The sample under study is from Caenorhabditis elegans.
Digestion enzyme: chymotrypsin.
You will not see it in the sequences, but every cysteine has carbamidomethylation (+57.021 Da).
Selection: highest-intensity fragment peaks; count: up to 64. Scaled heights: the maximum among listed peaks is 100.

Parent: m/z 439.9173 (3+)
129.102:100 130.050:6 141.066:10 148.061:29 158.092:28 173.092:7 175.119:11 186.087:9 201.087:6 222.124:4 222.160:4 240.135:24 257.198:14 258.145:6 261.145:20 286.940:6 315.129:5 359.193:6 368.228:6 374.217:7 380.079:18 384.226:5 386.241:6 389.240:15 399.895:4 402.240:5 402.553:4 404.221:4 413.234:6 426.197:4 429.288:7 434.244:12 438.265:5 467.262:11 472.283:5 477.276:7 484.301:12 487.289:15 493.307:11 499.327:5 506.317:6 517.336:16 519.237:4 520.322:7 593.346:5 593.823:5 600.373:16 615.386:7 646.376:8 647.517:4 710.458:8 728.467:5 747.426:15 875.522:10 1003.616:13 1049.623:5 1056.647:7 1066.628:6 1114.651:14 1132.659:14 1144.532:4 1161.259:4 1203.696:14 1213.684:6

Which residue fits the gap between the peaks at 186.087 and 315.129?
A difference of 129.042 is observed; it matches glutamate (E), residue mass 129.043.

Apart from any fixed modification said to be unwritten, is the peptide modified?
No, there is none to report.

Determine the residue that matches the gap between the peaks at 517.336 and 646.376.
The spacing of 129.040 matches glutamate (E), whose residue mass is 129.043.

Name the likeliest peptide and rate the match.
NAEKKTEKKIE
Assignment confidence: 99%

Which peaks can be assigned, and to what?
| m/z | ion |
|---|---|
| 148.061 | y1 |
| 261.145 | y2 |
| 389.240 | y3 |
| 517.336 | y4 |
| 646.376 | y5 |
| 747.426 | y6 |
| 374.217 | y6²⁺ |
| 875.522 | y7 |
| 438.265 | y7²⁺ |
| 1003.616 | y8 |
| 1132.659 | y9 |
| 1203.696 | y10 |
| 186.087 | b2 |
| 315.129 | b3 |
| 130.050 | y1-H2O |
| 499.327 | y4-H2O |
| 493.307 | y8-H2O²⁺ |
| 1114.651 | y9-H2O |
| 593.346 | y10-H2O²⁺ |
| 426.197 | b4-NH3 |
| 158.092 | a2 |
| 434.244 | precursor-NH3³⁺ |
| 359.193 | internal-KTE |
| 368.228 | internal-EKK-H2O |
| 386.241 | internal-EKK |
| 487.289 | internal-EKKT |